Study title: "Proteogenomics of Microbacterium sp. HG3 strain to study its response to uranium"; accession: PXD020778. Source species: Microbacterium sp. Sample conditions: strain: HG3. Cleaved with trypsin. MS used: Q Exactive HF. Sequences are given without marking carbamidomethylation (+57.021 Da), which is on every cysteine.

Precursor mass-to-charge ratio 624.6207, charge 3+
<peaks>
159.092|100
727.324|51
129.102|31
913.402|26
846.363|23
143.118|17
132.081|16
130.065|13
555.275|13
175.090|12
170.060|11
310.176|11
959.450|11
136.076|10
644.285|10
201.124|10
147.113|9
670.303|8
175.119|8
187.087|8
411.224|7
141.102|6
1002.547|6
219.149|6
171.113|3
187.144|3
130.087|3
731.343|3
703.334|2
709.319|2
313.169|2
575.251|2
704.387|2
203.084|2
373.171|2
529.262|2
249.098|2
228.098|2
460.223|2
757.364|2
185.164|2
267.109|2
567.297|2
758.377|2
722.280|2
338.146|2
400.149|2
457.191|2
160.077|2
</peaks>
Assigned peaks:
129.102,y1-H2O
130.087,y1-NH3
136.076,immonium Y
147.113,y1
159.092,immonium W
175.090,a2
203.084,b2
310.176,y2
313.169,b3-H2O
373.171,int. KED
411.224,y3
460.223,b4
555.275,y5
575.251,b5
670.303,y6
709.319,y7-H2O
727.324,y7
731.343,b7
846.363,b8
913.402,y8
959.450,b9
Sequences that fit:
* AMKEDGVDIWGDGSTYK, 99%
Calculated mass: 1870.8407 Da | Mass error: -0.2 ppm | Explained intensity: 69% | Cleavages seen: 12 of 16 | Precursor neutral mass: 1870.840 Da